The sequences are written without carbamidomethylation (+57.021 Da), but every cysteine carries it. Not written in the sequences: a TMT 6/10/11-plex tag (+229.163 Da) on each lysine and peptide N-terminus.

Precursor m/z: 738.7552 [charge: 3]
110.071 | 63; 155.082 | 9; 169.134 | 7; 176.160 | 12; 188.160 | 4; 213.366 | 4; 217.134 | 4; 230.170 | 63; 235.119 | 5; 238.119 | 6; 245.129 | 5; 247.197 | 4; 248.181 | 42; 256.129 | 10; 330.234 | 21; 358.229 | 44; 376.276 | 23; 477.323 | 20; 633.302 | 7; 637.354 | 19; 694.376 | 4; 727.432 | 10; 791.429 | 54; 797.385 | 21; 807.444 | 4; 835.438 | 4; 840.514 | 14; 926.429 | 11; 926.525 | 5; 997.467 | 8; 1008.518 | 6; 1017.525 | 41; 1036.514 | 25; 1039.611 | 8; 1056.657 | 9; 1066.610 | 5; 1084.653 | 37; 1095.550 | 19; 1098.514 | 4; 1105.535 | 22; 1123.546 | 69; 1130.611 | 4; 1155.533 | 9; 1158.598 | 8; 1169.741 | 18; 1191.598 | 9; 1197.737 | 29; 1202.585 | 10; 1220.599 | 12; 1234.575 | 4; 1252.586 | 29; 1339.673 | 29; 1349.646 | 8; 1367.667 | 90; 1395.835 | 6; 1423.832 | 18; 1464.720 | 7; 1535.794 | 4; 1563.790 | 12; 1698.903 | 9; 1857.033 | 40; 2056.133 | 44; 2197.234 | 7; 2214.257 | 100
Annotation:
m/z 376.276: y1+
m/z 477.323: y2+
m/z 637.354: y3+
m/z 694.376: y4+
m/z 791.429: y5+
m/z 1017.525: y7+
m/z 1130.611: y8+
m/z 1857.033: y13+
m/z 358.229: b1+
m/z 1084.653: b6+
m/z 1197.737: b7+
m/z 1423.832: b9+
m/z 330.234: a1+
m/z 1056.657: a6+
m/z 1169.741: a7+
m/z 1395.835: a9+
m/z 2214.257: precursor+
m/z 727.432: int PGNTK
m/z 840.514: int PGNTKI
m/z 230.170: intact tag
Sequences that fit:
- QPGNTKIPEPGCTK (0.99)
Molecular formula: C88[13C]12H167N22[15N]3O28S; Calculated mass: 2213.2447 Da; Precursor error: -0.4 ppm; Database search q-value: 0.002; Precursor neutral mass: 2213.244 Da; Specificity: one end was not made by the enzyme; Order taken from the database: P2-K6, P8-E9

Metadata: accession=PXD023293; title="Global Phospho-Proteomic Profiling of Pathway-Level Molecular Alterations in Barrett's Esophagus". Sample organism: Homo sapiens. Sample details: material: esophageal biopsy; multiplexed: Barrett's esophagus, paired adjacent normal and non-Barrett's control biopsies. Proteins were proteolysed with trypsin. Acquired on Q Exactive HF-X. Peaks come from MaxQuant's processed lists, in which most multiply charged fragments are given as 1+.